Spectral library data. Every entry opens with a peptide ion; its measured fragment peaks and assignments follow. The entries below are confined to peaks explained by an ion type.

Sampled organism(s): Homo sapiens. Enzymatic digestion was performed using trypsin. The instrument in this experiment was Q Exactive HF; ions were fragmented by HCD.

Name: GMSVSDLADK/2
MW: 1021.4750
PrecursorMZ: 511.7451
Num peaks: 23
104.05 97 immonium M
129.10 116 y1-H2O
130.09 82 y1-NH3
147.11 197 y1
159.11 413 internal SV-CO
161.07 861 a2
187.11 167 internal SV
189.07 437 b2
244.13 41 y2-H2O
258.09 229 b3-H2O
262.14 269 y2
276.10 163 b3
300.15 43 internal DLA
316.15 136 y3-NH3
333.18 295 y3
389.16 87 internal SVSD
408.71 107 y8-H2O++
446.26 296 y4
561.29 138 y5
648.32 999 y6
747.39 252 y7
816.40 48 y8-H2O
834.42 996 y8
Posterior probability: 99%

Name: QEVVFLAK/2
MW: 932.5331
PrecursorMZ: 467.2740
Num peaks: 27
101.07 197 a1
102.06 160 immonium E
120.08 498 immonium F
129.10 728 y1-H2O
130.09 504 y1-NH3
147.11 805 y1
171.15 178 internal VV-CO
199.14 149 internal VV
218.15 999 y2
230.11 187 a2
240.10 415 b2-H2O
241.08 267 b2-NH3
247.14 205 internal VF
261.16 201 internal FL
331.23 462 y3
339.17 223 b3-H2O
340.15 310 b3-NH3
346.21 184 internal VVF
360.23 148 internal VFL
438.23 469 b4-H2O
439.22 171 b4-NH3
458.27 498 prec-H2O++
478.30 774 y4
577.37 681 y5
585.30 686 b5-H2O
676.44 336 y6
698.38 224 b6-H2O
Posterior probability: 99%